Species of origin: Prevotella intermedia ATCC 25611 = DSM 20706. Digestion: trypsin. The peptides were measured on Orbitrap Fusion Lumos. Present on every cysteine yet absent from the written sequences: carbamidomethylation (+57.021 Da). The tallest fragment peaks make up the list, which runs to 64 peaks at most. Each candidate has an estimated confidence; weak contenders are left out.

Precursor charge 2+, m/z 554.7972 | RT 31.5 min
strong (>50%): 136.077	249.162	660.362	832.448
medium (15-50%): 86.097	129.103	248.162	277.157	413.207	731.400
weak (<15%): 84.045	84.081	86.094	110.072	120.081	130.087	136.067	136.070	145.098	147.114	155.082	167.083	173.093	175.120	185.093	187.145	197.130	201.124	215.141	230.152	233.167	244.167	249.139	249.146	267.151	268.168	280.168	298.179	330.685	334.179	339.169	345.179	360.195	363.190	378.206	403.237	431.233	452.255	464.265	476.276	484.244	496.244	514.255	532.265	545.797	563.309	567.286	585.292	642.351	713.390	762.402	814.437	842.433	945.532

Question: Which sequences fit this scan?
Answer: YLTAPSIDTK
Probability: 99%

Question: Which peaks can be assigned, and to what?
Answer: 136.077 imm(Y), 249.162 a2, 660.362 y6, 832.448 y8, 277.157 b2, 86.097 imm(L/I), 413.207 int(PSID), 248.162 y2, 731.400 y7, 129.103 y1-H2O, 363.190 y3, 360.195 b3-H2O, 330.685 y6²⁺, 147.114 y1, 378.206 b3, 642.351 y6-H2O, 945.532 y9, 84.081 imm(K-NH3), 476.276 y4, 563.309 y5, 280.168 int(PSI-H2O), 814.437 y8-H2O, 514.255 int(PSIDT), 185.093 int(PS), 431.233 b4-H2O, 173.093 int(TA), 464.265 y9-H2O²⁺, 145.098 int(TA-CO), 130.087 y1-NH3, 230.152 y2-H2O, 215.141 int(LT), 545.797 prec-H2O²⁺, 713.390 y7-H2O, 187.145 int(LT-CO), 155.082 int(TA-H2O), 201.124 int(SI), 298.179 int(PSI), 197.130 int(LT-H2O), 345.179 y3-H2O, 167.083 int(PS-H2O)

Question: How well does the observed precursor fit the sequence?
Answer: By calculation the m/z is 554.7979, which means an error of -1.2 ppm.

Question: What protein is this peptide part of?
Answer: Small ribosomal subunit protein bS18 (rpsR, A0A0H5B4G3), residues 11 to 20.